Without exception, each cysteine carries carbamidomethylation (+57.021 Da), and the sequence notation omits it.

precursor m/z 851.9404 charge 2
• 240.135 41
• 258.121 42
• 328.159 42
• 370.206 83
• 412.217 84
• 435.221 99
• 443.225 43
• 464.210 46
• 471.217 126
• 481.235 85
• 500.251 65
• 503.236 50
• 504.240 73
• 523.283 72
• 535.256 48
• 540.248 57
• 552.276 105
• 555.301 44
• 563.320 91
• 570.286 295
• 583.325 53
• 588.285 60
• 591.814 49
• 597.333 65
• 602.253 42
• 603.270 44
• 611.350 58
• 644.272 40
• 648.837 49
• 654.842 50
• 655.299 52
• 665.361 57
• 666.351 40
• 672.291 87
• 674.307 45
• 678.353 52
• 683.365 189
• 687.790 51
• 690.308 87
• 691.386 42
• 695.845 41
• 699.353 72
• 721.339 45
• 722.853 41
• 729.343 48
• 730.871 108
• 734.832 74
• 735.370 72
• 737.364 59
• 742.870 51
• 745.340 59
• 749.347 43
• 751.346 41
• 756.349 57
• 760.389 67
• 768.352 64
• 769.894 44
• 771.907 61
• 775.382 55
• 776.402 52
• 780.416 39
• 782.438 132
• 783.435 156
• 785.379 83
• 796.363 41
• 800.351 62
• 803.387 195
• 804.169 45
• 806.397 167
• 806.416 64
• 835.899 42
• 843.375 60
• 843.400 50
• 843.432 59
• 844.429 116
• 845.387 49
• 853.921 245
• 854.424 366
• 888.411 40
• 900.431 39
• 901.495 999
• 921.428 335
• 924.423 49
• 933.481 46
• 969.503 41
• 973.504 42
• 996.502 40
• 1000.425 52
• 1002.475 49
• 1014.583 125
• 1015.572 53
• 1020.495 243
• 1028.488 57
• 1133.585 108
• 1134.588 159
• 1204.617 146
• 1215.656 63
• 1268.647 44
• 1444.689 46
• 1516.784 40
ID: EIQQALVDAGDKPATF [confident, 99%]
Modifications: none | Precursor error: +5.2 ppm | Matched intensity: 31% | Bond coverage: 10 of 15 | Protein: Ufm1-specific protease 2 (UFSP2, Q9NUQ7) | Location: 329-344 | Species: Homo sapiens | Observed mass: 1701.866 Da
Marked peaks:
328.159 → int(QQA)
370.206 → int(IQQ)
412.217 → int(DKPA)
435.221 → y4
481.235 → b4-H2O
552.276 → b5-H2O
563.320 → y5
570.286 → b5
665.361 → b6-H2O
666.351 → b6-NH3
678.353 → y6
683.365 → b6
730.871 → y14(2+)
735.370 → y7
760.389 → b15-H2O(2+)
782.438 → b7
806.397 → y8
843.432 → precursor-NH3(2+)
921.428 → y9
1002.475 → y10-H2O
1020.495 → y10
1133.585 → y11
1204.617 → y12
1268.647 → b12

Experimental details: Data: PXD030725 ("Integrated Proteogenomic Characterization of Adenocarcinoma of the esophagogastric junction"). The sample is from Homo sapiens. Digestion of the proteins employed trypsin. The spectra were recorded on autoflex.